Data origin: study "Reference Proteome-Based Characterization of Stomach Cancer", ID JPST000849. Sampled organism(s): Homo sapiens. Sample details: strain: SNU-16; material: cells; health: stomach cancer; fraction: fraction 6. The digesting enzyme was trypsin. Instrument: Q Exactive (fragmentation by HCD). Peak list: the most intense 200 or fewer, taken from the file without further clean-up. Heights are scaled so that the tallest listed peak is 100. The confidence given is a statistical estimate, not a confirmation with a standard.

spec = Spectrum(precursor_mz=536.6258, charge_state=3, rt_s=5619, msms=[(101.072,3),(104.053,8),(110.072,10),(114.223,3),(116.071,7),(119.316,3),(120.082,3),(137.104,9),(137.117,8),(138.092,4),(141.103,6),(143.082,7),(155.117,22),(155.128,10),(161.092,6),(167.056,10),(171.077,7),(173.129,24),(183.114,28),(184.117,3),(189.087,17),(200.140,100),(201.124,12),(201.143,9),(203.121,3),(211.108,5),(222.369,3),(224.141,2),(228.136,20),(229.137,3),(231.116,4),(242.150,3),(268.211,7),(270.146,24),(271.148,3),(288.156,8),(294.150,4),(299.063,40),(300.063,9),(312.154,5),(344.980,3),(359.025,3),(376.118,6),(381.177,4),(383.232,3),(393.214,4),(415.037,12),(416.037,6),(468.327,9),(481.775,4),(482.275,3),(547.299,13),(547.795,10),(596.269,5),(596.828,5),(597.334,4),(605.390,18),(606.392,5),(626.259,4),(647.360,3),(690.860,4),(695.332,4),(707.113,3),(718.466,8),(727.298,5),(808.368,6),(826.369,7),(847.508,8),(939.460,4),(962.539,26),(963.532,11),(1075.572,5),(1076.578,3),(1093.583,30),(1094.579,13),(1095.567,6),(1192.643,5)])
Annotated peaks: 200.140 [a2] | 1093.583 [y9] | 183.114 [int(LS-H2O)] | 962.539 [y8] | 173.129 [int(LS-CO)] | 270.146 [int(STV-H2O)] | 228.136 [b2] | 605.390 [y5] | 189.087 [int(ST)] | 547.299 [y9^2] | 1094.579 [y9 isotope] | 201.124 [int(LS)] | 110.072 [imm. H] | 155.128 [y1] | 547.795 [y9^2 isotope] | 468.327 [y4] | 201.143 [a2 isotope] | 847.508 [y7] | 104.053 [imm. M] | 137.117 [y1-H2O] | 288.156 [int(STV)] | 718.466 [y6] | 268.211 [y2] | 171.077 [int(ST-H2O)] | 161.092 [int(ST-CO)] | 376.118 [int(MDE)] | 1075.572 [y9-H2O] | 596.828 [y10^2] | 211.108 [b2-NH3] | 1192.643 [y10] | 606.392 [y5 isotope] | 597.334 [y10^2 isotope] | 481.775 [y8^2] | 690.860 [y12^2] | 231.116 [int(VM)] | 271.148 [int(STV-H2O) isotope] | 203.121 [int(VM-CO)] | 184.117 [int(LS-H2O) isotope] | 482.275 [y8^2 isotope] | 229.137 [b2 isotope] | 1076.578 [y9-H2O isotope] | 647.360 [y11^2]
Rank 1: NLSTVMDEIHTVLK[+8.0142] - confident
Calculated monoisotopic mass: 1606.8480 Da; Backbone bonds with an ion: 11 of 13; Observed mass: 1606.856 Da; Residues whose order the peaks leave open: N1-L2, T11-V12